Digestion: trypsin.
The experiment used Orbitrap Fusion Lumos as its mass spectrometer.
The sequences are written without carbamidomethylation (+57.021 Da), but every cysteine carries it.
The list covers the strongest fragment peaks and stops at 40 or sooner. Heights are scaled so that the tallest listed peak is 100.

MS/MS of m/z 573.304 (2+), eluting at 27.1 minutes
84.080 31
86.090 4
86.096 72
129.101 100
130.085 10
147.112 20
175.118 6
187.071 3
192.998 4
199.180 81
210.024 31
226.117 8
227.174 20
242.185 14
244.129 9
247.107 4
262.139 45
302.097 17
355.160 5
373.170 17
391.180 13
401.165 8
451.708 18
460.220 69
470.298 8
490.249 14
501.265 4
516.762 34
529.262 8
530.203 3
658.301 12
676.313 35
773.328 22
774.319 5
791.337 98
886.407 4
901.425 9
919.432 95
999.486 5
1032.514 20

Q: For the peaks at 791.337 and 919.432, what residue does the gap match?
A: The spacing of 128.095 matches lysine (K), whose residue mass is 128.095.

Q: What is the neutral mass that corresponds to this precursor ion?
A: 1144.593 Da; that is (m/z − 1.00728) times 2.

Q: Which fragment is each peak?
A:
- y1 +K, 147.11
- y2 +D, 262.14
- y3 +E, 391.18
- y4 +V, 490.25
- y6 +GE, 676.31
- y7 +D, 791.34
- y8 +K, 919.43
- y8^2, 460.22
- y9 +L, 1032.51
- y9^2, 516.76
- b2 +IL, 227.17
- b4 +KD, 470.30
- b9, 999.49
- y1-18, 129.10
- y1-17, 130.09
- y2-18, 244.13
- y3-18, 373.17
- y6-18, 658.30
- y7-18, 773.33
- y7-17, 774.32
- y8-18, 901.43
- y8-17^2, 451.71
- a2, 199.18
- GE internal, 187.07
- LK internal, 242.19
- DGE internal, 302.10
- DGEV internal, 401.17
- imm K-17, 84.08
- imm L/I, 86.10

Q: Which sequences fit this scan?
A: ILKDGEVEDK, probability 0.99

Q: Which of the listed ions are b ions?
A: b2, b4 and b9.